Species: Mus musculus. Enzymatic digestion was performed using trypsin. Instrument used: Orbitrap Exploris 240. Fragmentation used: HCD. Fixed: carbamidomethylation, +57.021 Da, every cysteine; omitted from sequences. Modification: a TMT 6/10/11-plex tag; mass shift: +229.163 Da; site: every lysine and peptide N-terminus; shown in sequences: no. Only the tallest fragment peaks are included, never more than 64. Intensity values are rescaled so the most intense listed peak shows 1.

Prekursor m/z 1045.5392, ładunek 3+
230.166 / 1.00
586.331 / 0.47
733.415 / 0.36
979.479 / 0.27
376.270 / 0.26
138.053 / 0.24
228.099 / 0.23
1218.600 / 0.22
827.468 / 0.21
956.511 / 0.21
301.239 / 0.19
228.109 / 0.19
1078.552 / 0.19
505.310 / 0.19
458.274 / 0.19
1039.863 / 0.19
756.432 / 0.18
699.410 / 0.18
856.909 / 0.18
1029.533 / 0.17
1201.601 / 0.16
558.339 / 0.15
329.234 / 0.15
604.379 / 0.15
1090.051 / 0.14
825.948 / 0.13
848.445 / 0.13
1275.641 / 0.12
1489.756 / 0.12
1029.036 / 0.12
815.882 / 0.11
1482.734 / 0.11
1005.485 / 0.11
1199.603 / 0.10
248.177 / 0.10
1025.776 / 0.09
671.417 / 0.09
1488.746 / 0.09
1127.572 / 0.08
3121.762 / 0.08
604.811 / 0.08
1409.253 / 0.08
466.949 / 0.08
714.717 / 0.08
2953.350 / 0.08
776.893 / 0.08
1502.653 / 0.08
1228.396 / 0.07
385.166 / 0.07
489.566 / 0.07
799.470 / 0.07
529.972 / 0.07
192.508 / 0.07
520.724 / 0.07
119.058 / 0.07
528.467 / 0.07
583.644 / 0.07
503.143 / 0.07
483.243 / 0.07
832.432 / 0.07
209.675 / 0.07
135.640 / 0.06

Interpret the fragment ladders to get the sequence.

The precursor's neutral mass is 3133.596 Da, given m/z 1045.5392 and charge 3+.

y series | from C-terminus | start H2O + H+ (19.018):
y1 376.270: +357.252 = K(+229.16)
y2 505.310: +129.040 = E
y3 604.379: +99.069 = V
y4 733.415: +129.036 = E
y5 848.445: +115.030 = D
y6 979.479: +131.034 = M
y7 1078.552: +99.073 = V
From: last y ion; to: whole peptide (MH+); difference: 2056.05 = a stretch that the mass alone does not identify

Reading the b ions from the N-terminus, with a proton (1.007) as the start:
b1 329.234: +328.227 = V with the terminal +229.16
b2 458.274: +129.040 = E
b3 586.331: +128.057 = Q
b4 699.410: +113.079 = L/I
b5 756.432: +57.022 = G
b6 827.468: +71.036 = A
b7 956.511: +129.043 = E
b9 1127.572: +171.061 = a gap (could be G + N, in either order)

Between the cleavages of b 1127.572 and y 1078.552, by the precursor mass: 929.49 = a stretch that the mass alone does not identify

From these steps alone: VEQLGAE[gap 171.061][gap 929.49]VMDEVEK. L stands for leucine or isoleucine, which have the same mass.

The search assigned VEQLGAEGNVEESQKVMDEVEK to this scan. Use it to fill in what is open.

Gap 171.061 -> GN (171.064)
Gap 929.49 -> VEESQK(+229.16) (929.502)
Whole peptide: calculated 3133.642 Da, measured 3133.596.

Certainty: secure
Fragment ions: 376.27 (y1); 505.31 (y2); 604.38 (y3); 733.42 (y4); 848.45 (y5); 979.48 (y6); 1078.55 (y7); 825.95 (y10(2+)); 1090.05 (y15(2+)); 1218.60 (y18(2+)); 329.23 (b1); 458.27 (b2); 586.33 (b3); 699.41 (b4); 756.43 (b5); 827.47 (b6); 956.51 (b7); 1127.57 (b9); 1029.04 (b15(2+)); 1201.60 (b18(2+)); 301.24 (a1); 558.34 (a3); 671.42 (a4); 799.47 (a6); 1039.86 (parent-17(3+)); 230.17 (tag ion); 1029.53 (b15(2+) isotope)